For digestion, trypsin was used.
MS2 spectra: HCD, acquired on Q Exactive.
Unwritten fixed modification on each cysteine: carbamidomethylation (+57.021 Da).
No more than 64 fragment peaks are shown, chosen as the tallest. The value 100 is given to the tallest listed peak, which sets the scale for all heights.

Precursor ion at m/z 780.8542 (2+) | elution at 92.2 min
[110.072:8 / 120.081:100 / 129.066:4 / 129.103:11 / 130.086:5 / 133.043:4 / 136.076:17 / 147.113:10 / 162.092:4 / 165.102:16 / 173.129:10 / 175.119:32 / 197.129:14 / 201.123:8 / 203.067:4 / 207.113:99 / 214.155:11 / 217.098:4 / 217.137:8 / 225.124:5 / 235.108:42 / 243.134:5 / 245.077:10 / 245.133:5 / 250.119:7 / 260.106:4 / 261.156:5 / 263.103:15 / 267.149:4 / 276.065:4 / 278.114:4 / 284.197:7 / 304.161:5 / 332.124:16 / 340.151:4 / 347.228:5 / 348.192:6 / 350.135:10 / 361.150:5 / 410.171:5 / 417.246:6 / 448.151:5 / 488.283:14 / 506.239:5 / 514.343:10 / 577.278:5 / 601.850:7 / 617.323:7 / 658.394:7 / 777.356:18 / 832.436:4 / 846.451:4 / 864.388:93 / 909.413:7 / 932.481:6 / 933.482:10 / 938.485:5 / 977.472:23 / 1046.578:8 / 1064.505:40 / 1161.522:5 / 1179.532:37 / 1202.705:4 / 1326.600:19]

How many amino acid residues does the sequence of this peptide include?
Residue count: 13.

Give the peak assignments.
175.119  y1
304.161  y2
417.246  y3
488.283  y4
617.323  y5
777.356  y6
864.388  y7
977.472  y8
1064.505  y9
1179.532  y10
1326.600  y11
235.108  b2
1161.522  y10-H2O
217.098  b2-H2O
207.113  a2
173.129  int SI-CO
201.123  int SI
203.067  int DS
225.124  int IE-H2O
243.134  int IE
263.103  int FD
332.124  int FDS-H2O
350.135  int FDS
410.171  int FFD
448.151  int SCEA
120.081  imm. F
133.043  imm. C(cam)

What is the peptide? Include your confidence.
{"SFFDSISCEAIER": "99%"}

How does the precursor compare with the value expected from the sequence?
Referenced to the computed m/z of 780.8536, the error is +0.8 ppm.

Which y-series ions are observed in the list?
y1, y2, y3, y4, y5, y6, y7, y8, y9, y10 and y11.

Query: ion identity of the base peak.
At m/z 120.081 the ion is imm. F, which denotes the immonium ion of phenylalanine.

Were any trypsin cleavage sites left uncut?
No missed sites.